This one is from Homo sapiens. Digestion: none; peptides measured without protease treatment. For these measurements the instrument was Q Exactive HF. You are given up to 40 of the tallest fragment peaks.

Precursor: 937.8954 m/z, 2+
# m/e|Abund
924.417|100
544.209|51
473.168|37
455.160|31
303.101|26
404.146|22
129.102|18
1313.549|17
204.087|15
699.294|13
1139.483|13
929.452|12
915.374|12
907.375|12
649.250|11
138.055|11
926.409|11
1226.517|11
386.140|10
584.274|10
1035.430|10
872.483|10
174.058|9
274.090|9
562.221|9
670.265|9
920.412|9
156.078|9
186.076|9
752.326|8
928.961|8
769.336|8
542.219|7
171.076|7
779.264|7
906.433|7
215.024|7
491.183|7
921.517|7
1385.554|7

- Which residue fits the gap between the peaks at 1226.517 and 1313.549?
  The distance between the peaks is 87.032, which fits the residue mass of serine (S), 87.032.

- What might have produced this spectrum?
  [Acetyl]-METSASSSQPQDNSQVH
ID confidence: near certain

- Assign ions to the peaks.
  156.078: y(1)
174.058: b(1)
303.101: b(2)
386.140: b(3)-H2O
404.146: b(3)
473.168: b(4)-H2O
491.183: b(4)
542.219: internal-PQDNS
544.209: b(5)-H2O
562.221: b(5)
584.274: y(5)
649.250: b(6)
699.294: y(6)
906.433: y(8)-H2O
907.375: y(8)-NH3
924.417: y(8)
1035.430: y(9)-NH3
1139.483: y(10)
1226.517: y(11)
1313.549: y(12)

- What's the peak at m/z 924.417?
  m/z 924.417 is labelled y(8), which refers to the last 8 residues (PQDNSQVH), charge 1+.

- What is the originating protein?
  Transmembrane protein 40 (TMEM40, Q8WWA1), residues 1 to 17.